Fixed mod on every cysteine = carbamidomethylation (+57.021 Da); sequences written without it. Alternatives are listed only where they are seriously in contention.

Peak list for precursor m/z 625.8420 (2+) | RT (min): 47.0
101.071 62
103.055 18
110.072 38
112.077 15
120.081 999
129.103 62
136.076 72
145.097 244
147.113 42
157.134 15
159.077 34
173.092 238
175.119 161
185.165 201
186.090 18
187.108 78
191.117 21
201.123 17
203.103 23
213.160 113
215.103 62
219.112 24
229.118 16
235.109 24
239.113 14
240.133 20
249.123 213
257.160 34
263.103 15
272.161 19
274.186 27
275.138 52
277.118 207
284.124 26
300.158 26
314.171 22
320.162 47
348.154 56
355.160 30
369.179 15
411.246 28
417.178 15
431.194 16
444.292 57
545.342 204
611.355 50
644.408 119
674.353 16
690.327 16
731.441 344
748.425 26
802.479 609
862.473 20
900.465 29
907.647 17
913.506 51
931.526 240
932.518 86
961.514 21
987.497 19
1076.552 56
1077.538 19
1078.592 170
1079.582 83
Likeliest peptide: TAFEASVTGLVR (confidence 99%)
PTMs: none
Theoretical neutral mass: 1249.6667 Da
Error: +2.2 ppm
Intensity explained: 80%
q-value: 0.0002
Protein match: Soluble ligand binding domain-containingprotein (TPE_1069, S5ZTV9)
Residues the ladder does not order: T1-A2, G9-L10
Assignments:
101.071 62 ?
103.055 18 ?
110.072 38 ?
112.077 15 ?
120.081 999 imm F
129.103 62 ?
136.076 72 ?
145.097 244 a2
147.113 42 ?
157.134 15 ?
159.077 34 internal AS
173.092 238 b2
175.119 161 y1
185.165 201 internal LV-CO
186.090 18 ?
187.108 78 internal SV
191.117 21 internal AF-CO
201.123 17 internal VT
203.103 23 ?
213.160 113 internal LV
215.103 62 ?
219.112 24 internal AF
229.118 16 ?
235.109 24 ?
239.113 14 ?
240.133 20 ?
249.123 213 internal FE-CO
257.160 34 y2-NH3
263.103 15 ?
272.161 19 internal TGL
274.186 27 y2
275.138 52 ?
277.118 207 internal FE
284.124 26 ?
300.158 26 ?
314.171 22 ?
320.162 47 b3
348.154 56 internal AFE
355.160 30 ?
369.179 15 ?
411.246 28 ?
417.178 15 ?
431.194 16 b4-H2O
444.292 57 y4
545.342 204 y5
611.355 50 ?
644.408 119 y6
674.353 16 ?
690.327 16 ?
731.441 344 y7
748.425 26 ?
802.479 609 y8
862.473 20 ?
900.465 29 ?
907.647 17 ?
913.506 51 y9-H2O
931.526 240 y9
932.518 86 ?
961.514 21 ?
987.497 19 ?
1076.552 56 b11
1077.538 19 ?
1078.592 170 y10
1079.582 83 ?

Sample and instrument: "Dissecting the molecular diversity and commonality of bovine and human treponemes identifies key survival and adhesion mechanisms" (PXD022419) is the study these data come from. The sample: organism: Treponema pedis; material: cell pellet. The peptides come from proteins digested with trypsin. Acquisition was done on Q Exactive.